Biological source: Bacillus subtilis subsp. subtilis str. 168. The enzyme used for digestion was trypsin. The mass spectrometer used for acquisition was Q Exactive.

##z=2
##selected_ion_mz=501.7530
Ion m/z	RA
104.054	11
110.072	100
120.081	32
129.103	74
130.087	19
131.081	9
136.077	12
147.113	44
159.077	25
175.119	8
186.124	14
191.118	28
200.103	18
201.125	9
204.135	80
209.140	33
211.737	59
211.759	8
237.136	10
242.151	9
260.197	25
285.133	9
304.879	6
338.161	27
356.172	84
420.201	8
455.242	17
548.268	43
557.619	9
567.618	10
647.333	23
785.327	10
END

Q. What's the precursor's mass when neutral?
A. In daltons, 1001.491, from (m/z − 1.00728) × 2.

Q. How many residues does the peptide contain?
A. 10 residues in total.

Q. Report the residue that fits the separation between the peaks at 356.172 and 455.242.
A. A gap of 99.070 fits valine (V), residue mass 99.068.

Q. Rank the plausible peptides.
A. AFHVAGTN[+0.9840]GK (near certain)

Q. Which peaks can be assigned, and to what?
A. immonium H at 110.072 | immonium F at 120.081 | y(1)-H2O at 129.103 | y(1)-NH3 at 130.087 | int. GT-CO at 131.081 | y(1) at 147.113 | int. GT at 159.077 | y(2)-H2O at 186.124 | a(2) at 191.118 | y(2) at 204.135 | int. HV-CO at 209.140 | int. HV at 237.136 | int. FH at 285.133 | b(3)-H2O at 338.161 | b(3) at 356.172 | b(4) at 455.242 | y(6) at 548.268 | y(7) at 647.333

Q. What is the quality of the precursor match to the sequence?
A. Theoretical m/z = 501.7538, thus error = -1.6 ppm.